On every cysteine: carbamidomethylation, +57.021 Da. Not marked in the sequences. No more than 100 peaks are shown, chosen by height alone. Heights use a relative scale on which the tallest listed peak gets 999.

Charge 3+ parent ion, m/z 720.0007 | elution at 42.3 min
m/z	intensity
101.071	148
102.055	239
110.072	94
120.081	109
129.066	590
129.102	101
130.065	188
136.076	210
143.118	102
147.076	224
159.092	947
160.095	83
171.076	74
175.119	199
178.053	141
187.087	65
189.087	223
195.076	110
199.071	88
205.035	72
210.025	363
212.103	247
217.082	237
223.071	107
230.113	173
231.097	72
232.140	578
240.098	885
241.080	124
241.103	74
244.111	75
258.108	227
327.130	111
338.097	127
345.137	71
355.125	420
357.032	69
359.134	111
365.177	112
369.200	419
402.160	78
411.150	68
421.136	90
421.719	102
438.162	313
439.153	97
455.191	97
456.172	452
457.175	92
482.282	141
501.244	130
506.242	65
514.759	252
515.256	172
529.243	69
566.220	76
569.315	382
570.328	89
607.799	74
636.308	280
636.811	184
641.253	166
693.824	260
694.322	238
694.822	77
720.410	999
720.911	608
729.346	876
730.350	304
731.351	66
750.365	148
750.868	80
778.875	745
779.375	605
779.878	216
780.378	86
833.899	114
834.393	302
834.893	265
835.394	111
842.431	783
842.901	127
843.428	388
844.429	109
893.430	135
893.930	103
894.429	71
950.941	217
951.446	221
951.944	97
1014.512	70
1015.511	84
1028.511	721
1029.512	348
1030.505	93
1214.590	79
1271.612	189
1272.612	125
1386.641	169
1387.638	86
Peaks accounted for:
101.071,imm. Q
102.055,a1
110.072,imm. H
159.092,imm. W
160.095,imm. W isotope
175.119,y1
189.087,DT-CO internal
199.071,DT-H2O internal
217.082,DT internal
230.113,a2
232.140,y2
240.098,b2-H2O
241.080,b2-NH3
241.103,b2-H2O isotope
258.108,b2
345.137,a3
355.125,b3-H2O
359.134,DGW internal
365.177,y6++
369.200,y3
402.160,DTQG internal
421.719,y7++
456.172,b4-H2O
457.175,b4-H2O isotope
482.282,y4
506.242,y8-NH3++
514.759,y8++
515.256,y8++ isotope
569.315,y5
607.799,y9++
636.308,y10++
636.811,y10++ isotope
641.253,b6-H2O
693.824,y11++
694.322,y11++ isotope
694.822,y11++ 2nd isotope
729.346,y6
730.350,y6 isotope
731.351,y6 2nd isotope
750.365,y12++
750.868,y12++ isotope
778.875,y13++
779.375,y13++ isotope
779.878,y13++ 2nd isotope
780.378,y13++ 3rd isotope
833.899,y14-H2O++
834.393,y14-NH3++
834.893,y14-NH3++ isotope
835.394,y14-NH3++ 2nd isotope
842.431,y7
842.901,y14++
843.428,y7 isotope
844.429,y7 2nd isotope
893.430,y15++
893.930,y15++ isotope
894.429,y15++ 2nd isotope
950.941,y16++
951.446,y16++ isotope
951.944,y16++ 2nd isotope
1028.511,y8
1029.512,y8 isotope
1214.590,y9
1271.612,y10
1272.612,y10 isotope
1386.641,y11
1387.638,y11 isotope
Top candidate: EQDTQGLDGWWLCSLHGR
Match probability: 99%
Modifications: only the fixed ones
Precursor mass error: +4.9 ppm
Source protein: Breast cancer anti-estrogen resistance protein 1 (BCAR1, P56945)
Location: 34-51
Organism: Homo sapiens
Stretches of unproven order: E1-Q2

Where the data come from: Sample organism: Homo sapiens. Sample details: strain: HUVEC; material: endothelial cell lysate immunoprecipitate; treatment: VEGF; time: 60 min; method: nanoLC-MS/MS Q Exactive, label-free DDA. The spectra were recorded with HCD fragmentation.